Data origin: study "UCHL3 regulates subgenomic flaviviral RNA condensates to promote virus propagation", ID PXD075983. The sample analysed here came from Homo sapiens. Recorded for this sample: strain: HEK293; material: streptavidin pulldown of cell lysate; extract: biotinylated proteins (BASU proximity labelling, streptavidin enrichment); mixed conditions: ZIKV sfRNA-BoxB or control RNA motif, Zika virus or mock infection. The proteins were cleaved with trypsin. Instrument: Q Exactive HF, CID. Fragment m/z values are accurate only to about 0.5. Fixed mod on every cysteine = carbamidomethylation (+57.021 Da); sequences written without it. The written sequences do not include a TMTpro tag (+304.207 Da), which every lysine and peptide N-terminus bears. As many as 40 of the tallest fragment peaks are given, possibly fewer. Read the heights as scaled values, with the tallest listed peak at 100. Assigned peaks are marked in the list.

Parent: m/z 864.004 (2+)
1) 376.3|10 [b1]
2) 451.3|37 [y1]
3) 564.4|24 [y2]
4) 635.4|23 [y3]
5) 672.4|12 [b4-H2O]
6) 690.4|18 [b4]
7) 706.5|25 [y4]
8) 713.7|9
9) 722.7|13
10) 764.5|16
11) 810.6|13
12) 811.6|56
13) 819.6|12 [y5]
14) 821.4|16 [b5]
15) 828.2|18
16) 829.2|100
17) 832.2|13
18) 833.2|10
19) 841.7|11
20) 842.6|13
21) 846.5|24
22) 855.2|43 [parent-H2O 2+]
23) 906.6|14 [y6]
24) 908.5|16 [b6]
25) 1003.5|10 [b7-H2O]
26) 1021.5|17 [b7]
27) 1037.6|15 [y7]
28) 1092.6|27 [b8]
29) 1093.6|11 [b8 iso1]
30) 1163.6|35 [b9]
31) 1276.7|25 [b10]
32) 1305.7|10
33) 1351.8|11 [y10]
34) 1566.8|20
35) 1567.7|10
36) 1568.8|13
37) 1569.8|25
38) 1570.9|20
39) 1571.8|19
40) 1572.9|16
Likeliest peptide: AGQEMSLAALK
Posterior probability: 0.99
Molecular formula: C63[13C]14H133N15[15N]4O22S
Cleavages seen: 8 of 10
Taxon: Homo sapiens
Order not fixed by the main ion series: G2-E4